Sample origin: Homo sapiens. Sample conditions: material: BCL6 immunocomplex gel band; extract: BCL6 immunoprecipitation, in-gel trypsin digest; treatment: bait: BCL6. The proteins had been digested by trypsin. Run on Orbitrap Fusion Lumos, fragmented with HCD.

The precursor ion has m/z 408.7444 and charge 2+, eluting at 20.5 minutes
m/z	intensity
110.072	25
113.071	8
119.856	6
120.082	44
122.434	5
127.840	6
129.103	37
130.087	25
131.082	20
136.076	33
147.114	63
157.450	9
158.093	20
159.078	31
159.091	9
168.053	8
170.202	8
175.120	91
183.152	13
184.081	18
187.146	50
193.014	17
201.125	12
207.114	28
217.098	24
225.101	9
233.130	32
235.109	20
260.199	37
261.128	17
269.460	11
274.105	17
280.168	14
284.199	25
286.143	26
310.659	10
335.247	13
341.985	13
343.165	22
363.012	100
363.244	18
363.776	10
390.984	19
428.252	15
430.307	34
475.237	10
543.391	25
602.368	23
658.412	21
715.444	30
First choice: TGEVVAIK 0.45; alternatively TGEVVALK 0.45
Measured neutral mass: 815.474 Da
Labelled peaks for the leading candidate: {"147.114": "y1", "129.103": "y1-H2O", "260.199": "y2", "430.307": "y4", "159.078": "b2", "715.444": "y7", "286.143": "internal GEV", "130.087": "y1-NH3", "284.199": "internal VAI", "658.412": "y6", "131.082": "a2"}